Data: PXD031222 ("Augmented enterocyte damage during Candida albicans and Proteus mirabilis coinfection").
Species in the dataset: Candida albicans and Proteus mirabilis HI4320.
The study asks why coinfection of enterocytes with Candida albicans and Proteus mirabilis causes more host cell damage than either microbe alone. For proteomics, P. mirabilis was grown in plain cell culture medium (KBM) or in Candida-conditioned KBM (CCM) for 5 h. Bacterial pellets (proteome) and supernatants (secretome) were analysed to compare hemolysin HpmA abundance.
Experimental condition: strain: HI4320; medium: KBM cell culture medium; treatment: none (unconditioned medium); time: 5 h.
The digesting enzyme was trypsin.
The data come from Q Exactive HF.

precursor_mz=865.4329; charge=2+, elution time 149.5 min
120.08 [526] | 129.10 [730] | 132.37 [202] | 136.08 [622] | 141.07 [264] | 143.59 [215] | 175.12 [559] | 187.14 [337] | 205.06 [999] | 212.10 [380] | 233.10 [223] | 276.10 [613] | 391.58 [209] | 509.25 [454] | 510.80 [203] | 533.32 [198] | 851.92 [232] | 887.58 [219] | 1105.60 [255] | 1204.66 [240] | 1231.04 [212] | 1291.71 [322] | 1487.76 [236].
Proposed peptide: M[+15.9949]GAYSVQLLLEGYGGR [good, 90%]
Elemental formula: C76H120N20O24S
Monoisotopic mass: 1728.8505 Da
Intensity explained: 56%
Cleavages seen: 7 of 15
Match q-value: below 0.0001
Organism: Proteus mirabilis
Observed mass: 1728.851 Da
Matched peaks: {"136.08": "imm(Y)", "141.07": "b2-CH4SO", "175.12": "y1", "205.06": "b2", "212.10": "b3-CH4SO", "276.10": "b3", "509.25": "y5", "1105.60": "y10", "1204.66": "y11", "1291.71": "y12"}